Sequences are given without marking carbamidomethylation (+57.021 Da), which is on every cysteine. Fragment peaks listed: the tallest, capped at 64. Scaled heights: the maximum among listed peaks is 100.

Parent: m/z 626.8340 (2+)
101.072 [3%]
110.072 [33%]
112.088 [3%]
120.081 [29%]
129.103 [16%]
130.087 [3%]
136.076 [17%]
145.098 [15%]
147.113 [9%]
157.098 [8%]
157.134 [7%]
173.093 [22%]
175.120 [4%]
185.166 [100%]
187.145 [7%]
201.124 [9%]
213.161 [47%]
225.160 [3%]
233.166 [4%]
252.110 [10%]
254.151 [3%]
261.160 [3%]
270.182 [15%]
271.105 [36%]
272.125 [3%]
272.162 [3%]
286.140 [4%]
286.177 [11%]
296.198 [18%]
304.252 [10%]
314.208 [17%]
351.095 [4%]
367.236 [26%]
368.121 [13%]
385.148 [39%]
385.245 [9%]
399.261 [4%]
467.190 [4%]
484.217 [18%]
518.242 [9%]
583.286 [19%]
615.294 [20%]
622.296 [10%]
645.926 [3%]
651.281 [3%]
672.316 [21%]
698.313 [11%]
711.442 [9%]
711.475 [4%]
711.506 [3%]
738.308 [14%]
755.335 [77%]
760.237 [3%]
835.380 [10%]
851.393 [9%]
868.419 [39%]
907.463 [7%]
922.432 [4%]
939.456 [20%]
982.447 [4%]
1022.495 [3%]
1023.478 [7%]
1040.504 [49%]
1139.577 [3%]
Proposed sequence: LVTAIGDVVNHD
Chance of being right: 0.99
Molecular formula: C54H89N15O19; Bonds covered: 10 of 11; Protein match: Glycogen phosphorylase, muscle form (PYGM, P11217); Position in protein: 623-634; Species: Homo sapiens; Precursor neutral mass: 1251.653 Da; Order not shown by the fragments: H11-D12
Fragment ions:
101.072 [3%] (unknown)
110.072 [33%] (imm H)
112.088 [3%] (unknown)
120.081 [29%] (unknown)
129.103 [16%] (unknown)
130.087 [3%] (unknown)
136.076 [17%] (unknown)
145.098 [15%] (internal TA-CO)
147.113 [9%] (unknown)
157.098 [8%] (unknown)
157.134 [7%] (unknown)
173.093 [22%] (internal TA)
175.120 [4%] (unknown)
185.166 [100%] (a2)
187.145 [7%] (unknown)
201.124 [9%] (internal VT)
213.161 [47%] (b2)
225.160 [3%] (unknown)
233.166 [4%] (unknown)
252.110 [10%] (internal NH)
254.151 [3%] (internal VTA-H2O)
261.160 [3%] (unknown)
270.182 [15%] (unknown)
271.105 [36%] (y2)
272.125 [3%] (internal GDV)
272.162 [3%] (internal VTA)
286.140 [4%] (internal IGD)
286.177 [11%] (internal TAI)
296.198 [18%] (b3-H2O)
304.252 [10%] (unknown)
314.208 [17%] (b3)
351.095 [4%] (unknown)
367.236 [26%] (b4-H2O)
368.121 [13%] (y3-NH3)
385.148 [39%] (y3)
385.245 [9%] (b4)
399.261 [4%] (unknown)
467.190 [4%] (y4-NH3)
484.217 [18%] (y4)
518.242 [9%] (unknown)
583.286 [19%] (y5)
615.294 [20%] (unknown)
622.296 [10%] (unknown)
645.926 [3%] (unknown)
651.281 [3%] (unknown)
672.316 [21%] (unknown)
698.313 [11%] (y6)
711.442 [9%] (unknown)
711.475 [4%] (unknown)
711.506 [3%] (unknown)
738.308 [14%] (y7-NH3)
755.335 [77%] (y7)
760.237 [3%] (unknown)
835.380 [10%] (unknown)
851.393 [9%] (y8-NH3)
868.419 [39%] (y8)
907.463 [7%] (unknown)
922.432 [4%] (y9-NH3)
939.456 [20%] (y9)
982.447 [4%] (unknown)
1022.495 [3%] (y10-H2O)
1023.478 [7%] (y10-NH3)
1040.504 [49%] (y10)
1139.577 [3%] (y11)

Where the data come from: The sample was sourced from Homo sapiens. Experimental condition: strain: HEK293; material: cells; fraction: 14. How were the ions fragmented? By HCD.